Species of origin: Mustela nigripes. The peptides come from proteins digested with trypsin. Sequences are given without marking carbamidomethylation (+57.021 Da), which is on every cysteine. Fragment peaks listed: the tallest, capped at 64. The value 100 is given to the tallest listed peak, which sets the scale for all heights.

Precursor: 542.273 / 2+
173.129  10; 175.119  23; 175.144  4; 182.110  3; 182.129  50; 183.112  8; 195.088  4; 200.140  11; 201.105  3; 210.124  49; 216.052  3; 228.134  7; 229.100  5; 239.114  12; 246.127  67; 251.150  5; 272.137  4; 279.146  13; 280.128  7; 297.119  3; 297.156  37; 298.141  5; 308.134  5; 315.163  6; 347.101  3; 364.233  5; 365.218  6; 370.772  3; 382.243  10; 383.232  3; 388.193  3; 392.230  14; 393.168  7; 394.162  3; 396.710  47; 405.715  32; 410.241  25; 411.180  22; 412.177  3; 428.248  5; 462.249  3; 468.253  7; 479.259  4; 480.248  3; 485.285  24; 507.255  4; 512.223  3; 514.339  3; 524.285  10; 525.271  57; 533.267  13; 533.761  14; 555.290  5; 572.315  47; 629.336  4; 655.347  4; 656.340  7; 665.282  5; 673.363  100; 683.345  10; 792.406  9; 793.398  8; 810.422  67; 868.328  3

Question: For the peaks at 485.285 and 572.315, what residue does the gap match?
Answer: The gap comes to 87.030. The residue that fits is serine (S), residue mass 87.032.

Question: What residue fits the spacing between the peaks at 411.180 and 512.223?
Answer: The interval measures 101.043 and matches threonine (T), residue mass 101.048.

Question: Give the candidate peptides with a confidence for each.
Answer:
- CIHTSPVNR, probability 99%

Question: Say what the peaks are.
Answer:
175.119,y(1) +R
485.285,y(4) +PVN
572.315,y(5) +S
673.363,y(6) +T
810.422,y(7) +H
405.715,y(7) 2+
411.180,b(3) +CIH
512.223,b(4) +T
272.137,y(2)-NH3
468.253,y(4)-NH3
555.290,y(5)-NH3
655.347,y(6)-H2O
656.340,y(6)-NH3
792.406,y(7)-H2O
793.398,y(7)-NH3
396.710,y(7)-H2O 2+
393.168,b(3)-H2O
246.127,a(2)
533.267,p-H2O 2+
533.761,p-NH3 2+
239.114,internal HT
251.150,internal IH

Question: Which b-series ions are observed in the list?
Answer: b3 and b4.

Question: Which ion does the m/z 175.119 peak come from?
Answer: What appears at m/z 175.119 is y(1), namely the last residue (R), charge 1+.